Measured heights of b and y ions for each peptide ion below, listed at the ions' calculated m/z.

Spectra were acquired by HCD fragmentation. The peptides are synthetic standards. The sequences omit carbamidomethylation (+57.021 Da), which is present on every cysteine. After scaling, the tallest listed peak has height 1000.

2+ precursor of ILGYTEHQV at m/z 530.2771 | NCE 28
(118.086 7) [y1]
(227.175 271) [b2]
(246.145 21) [y2]
(284.197 69) [b3]
(383.204 119) [y3]
(388.682 19) [y6++]
(473.735 33) [y8++]
(512.246 31) [y4]
(613.294 119) [y5]
(776.357 77) [y6]
(833.379 1000) [y7]
(946.463 272) [y8]

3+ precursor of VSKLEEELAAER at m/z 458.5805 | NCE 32
(175.119 439) [y1]
(187.108 62) [b2]
(304.162 116) [y2]
(375.199 464) [y3]
(428.287 20) [b4]
(446.236 1000) [y4]
(557.329 35) [b5]
(559.320 393) [y5]
(594.317 66) [y10++]
(637.833 152) [y11++]
(686.372 78) [b6]
(688.362 156) [y6]
(815.415 191) [b7]
(817.405 101) [y7]
(946.448 171) [y8]
(1059.532 223) [y9]

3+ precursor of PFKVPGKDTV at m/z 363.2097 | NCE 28
(118.086 237) [y1]
(187.115 19) [b3++]
(219.134 62) [y2]
(236.650 77) [b4++]
(245.128 303) [b2]
(285.176 33) [b5++]
(308.669 556) [y6++]
(334.161 13) [y3]
(358.203 31) [y7++]
(373.223 302) [b3]
(377.734 59) [b7++]
(422.250 23) [y8++]
(435.248 106) [b8++]
(462.256 88) [y4]
(472.292 356) [b4]
(485.771 86) [b9++]
(495.785 57) [y9++]
(519.277 352) [y5]
(616.330 1000) [y6]
(626.366 13) [b6]
(715.398 237) [y7]

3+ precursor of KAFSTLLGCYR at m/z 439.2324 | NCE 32
(175.119 135) [y1]
(200.139 16) [b2]
(249.610 31) [y3++]
(278.121 14) [y4++]
(334.663 27) [y5++]
(338.182 110) [y2]
(347.208 33) [b3]
(434.240 18) [b4]
(498.213 127) [y3]
(535.287 172) [b5]
(555.234 1000) [y4]
(648.372 226) [b6]
(668.318 368) [y5]
(761.456 5) [b7]
(781.403 20) [y6]
(969.482 2) [y8]

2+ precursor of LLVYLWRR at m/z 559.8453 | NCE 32
(175.119 731) [y1]
(227.175 1000) [b2]
(326.244 203) [b3]
(397.227 129) [y5++]
(446.761 365) [y6++]
(489.307 69) [b4]
(503.303 333) [y7++]
(517.299 137) [y3]
(630.383 120) [y4]
(793.447 264) [y5]
(892.515 246) [y6]
(944.572 265) [b7]
(1005.599 65) [y7]

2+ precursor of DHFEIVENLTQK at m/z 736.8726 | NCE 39
(147.113 449) [y1]
(253.093 1000) [b2]
(275.171 70) [y2]
(376.219 130) [y3]
(400.162 268) [b3]
(489.303 39) [y4]
(529.204 266) [b4]
(603.346 55) [y5]
(642.288 125) [b5]
(732.389 48) [y6]
(741.357 73) [b6]
(831.457 43) [y7]
(870.399 60) [b7]
(944.541 54) [y8]
(1073.584 39) [y9]

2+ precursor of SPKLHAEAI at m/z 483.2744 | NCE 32
(132.102 301) [y1]
(185.092 130) [b2]
(203.139 325) [y2]
(282.169 251) [b5++]
(313.187 53) [b3]
(317.687 393) [b6++]
(332.182 20) [y3]
(382.208 1000) [b7++]
(391.232 27) [y7++]
(403.219 26) [y4]
(417.727 643) [b8++]
(426.271 81) [b4]
(439.758 172) [y8++]
(540.278 71) [y5]
(563.330 247) [b5]
(634.367 169) [b6]
(653.362 44) [y6]
(763.410 177) [b7]
(781.457 127) [y7]
(834.447 123) [b8]
(878.509 24) [y8]

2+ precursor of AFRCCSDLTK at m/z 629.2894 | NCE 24
(147.113 531) [y1]
(219.113 47) [b2]
(248.160 568) [y2]
(361.245 509) [y3]
(375.214 70) [b3]
(391.657 30) [b6++]
(449.171 161) [b7++]
(476.271 34) [y4]
(505.713 127) [b8++]
(520.237 29) [y8++]
(556.237 279) [b9++]
(563.304 57) [y5]
(782.307 56) [b6]
(883.365 53) [y7]
(897.334 1000) [b7]
(1010.418 598) [b8]
(1111.466 562) [b9]

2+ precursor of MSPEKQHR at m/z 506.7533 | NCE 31
(175.119 125) [y1]
(219.080 37) [b2]
(284.669 35) [y4++]
(312.178 33) [y2]
(349.191 31) [y5++]
(397.717 1000) [y6++]
(440.236 110) [y3]
(441.233 227) [y7++]
(568.331 161) [y4]
(697.374 109) [y5]
(794.427 385) [y6]
(881.459 65) [y7]